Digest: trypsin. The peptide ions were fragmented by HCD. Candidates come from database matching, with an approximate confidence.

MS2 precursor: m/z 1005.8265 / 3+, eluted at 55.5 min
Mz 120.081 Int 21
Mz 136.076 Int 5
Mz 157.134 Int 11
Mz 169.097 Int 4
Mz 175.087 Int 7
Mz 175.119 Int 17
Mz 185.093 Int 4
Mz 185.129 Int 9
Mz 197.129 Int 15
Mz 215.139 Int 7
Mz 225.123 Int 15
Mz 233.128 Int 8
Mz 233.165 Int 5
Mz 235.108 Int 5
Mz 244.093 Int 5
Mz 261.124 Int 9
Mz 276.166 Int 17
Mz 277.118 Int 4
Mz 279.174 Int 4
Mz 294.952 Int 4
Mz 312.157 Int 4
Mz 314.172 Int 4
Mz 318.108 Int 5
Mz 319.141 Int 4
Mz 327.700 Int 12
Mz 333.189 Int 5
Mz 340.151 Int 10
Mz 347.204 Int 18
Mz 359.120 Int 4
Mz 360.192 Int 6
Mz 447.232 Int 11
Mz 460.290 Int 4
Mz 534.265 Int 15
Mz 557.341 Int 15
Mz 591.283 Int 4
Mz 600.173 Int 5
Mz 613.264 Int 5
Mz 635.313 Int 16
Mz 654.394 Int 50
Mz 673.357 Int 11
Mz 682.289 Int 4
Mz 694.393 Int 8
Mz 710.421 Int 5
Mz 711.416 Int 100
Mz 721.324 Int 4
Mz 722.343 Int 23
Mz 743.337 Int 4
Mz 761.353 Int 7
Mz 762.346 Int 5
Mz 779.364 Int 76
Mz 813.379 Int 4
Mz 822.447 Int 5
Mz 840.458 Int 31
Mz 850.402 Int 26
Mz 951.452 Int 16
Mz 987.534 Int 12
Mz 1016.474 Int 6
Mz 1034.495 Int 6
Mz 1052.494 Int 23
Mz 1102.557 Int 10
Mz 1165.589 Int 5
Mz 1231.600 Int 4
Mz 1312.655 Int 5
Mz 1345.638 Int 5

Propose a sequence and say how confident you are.
ALEPYVTEMAQGTVGGVFITTAGSTSNGTR, 99%

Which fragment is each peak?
{"imm. F": 120.081, "imm. Y": 136.076, "a2": 157.134, "y1": 175.119, "b2": 185.129, "internal IT-H2O": 197.129, "internal IT": 215.139, "internal PY-CO": 233.128, "internal PY": 261.124, "y2": 276.166, "b3": 314.172, "y3": 333.189, "internal PYV": 360.192, "y4": 447.232, "y5": 534.265, "y6": 635.313, "b6": 673.357, "internal PYVTEM": 721.324, "y7": 722.343, "y8-H2O": 761.353, "y8-NH3": 762.346, "y8": 779.364, "y9": 850.402, "y10": 951.452, "b9-H2O": 1016.474, "b9": 1034.495, "y11": 1052.494, "y12": 1165.589, "y13": 1312.655}

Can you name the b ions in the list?
b2, b3, b6 and b9.